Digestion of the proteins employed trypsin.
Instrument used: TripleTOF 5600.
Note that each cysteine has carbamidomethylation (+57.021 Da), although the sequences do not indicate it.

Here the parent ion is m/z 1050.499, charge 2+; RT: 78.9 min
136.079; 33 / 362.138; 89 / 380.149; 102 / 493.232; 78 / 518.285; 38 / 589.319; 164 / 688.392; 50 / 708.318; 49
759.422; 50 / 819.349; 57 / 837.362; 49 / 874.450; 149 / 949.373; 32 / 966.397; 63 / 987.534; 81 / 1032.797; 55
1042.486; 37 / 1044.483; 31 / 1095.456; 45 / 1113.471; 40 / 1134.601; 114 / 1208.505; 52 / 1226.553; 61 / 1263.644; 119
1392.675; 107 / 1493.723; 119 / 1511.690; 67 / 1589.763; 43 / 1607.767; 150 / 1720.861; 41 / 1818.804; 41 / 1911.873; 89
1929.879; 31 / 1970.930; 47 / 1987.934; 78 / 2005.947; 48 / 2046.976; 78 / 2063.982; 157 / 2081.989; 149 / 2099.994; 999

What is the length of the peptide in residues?
18 amino acid residues.

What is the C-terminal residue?
The residue is lysine (K).

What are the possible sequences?
1) DTYLNTEEFIDAVAEELK - 90%

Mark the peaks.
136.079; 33 [?] / 362.138; 89 [b3-H2O] / 380.149; 102 [b3] / 493.232; 78 [b4] / 518.285; 38 [y4] / 589.319; 164 [y5] / 688.392; 50 [y6] / 708.318; 49 [b6]
759.422; 50 [y7] / 819.349; 57 [b7-H2O] / 837.362; 49 [b7] / 874.450; 149 [y8] / 949.373; 32 [b8-NH3] / 966.397; 63 [b8] / 987.534; 81 [y9] / 1032.797; 55 [?]
1042.486; 37 [?] / 1044.483; 31 [?] / 1095.456; 45 [b9-H2O] / 1113.471; 40 [b9] / 1134.601; 114 [y10] / 1208.505; 52 [?] / 1226.553; 61 [b10] / 1263.644; 119 [y11]
1392.675; 107 [y12] / 1493.723; 119 [y13] / 1511.690; 67 [b13] / 1589.763; 43 [y14-H2O] / 1607.767; 150 [y14] / 1720.861; 41 [y15] / 1818.804; 41 [?] / 1911.873; 89 [?]
1929.879; 31 [?] / 1970.930; 47 [?] / 1987.934; 78 [?] / 2005.947; 48 [?] / 2046.976; 78 [?] / 2063.982; 157 [?] / 2081.989; 149 [?] / 2099.994; 999 [parent]

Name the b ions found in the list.
b3, b4, b6, b7, b8, b9, b10 and b13.

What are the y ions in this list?
y4, y5, y6, y7, y8, y9, y10, y11, y12, y13, y14 and y15.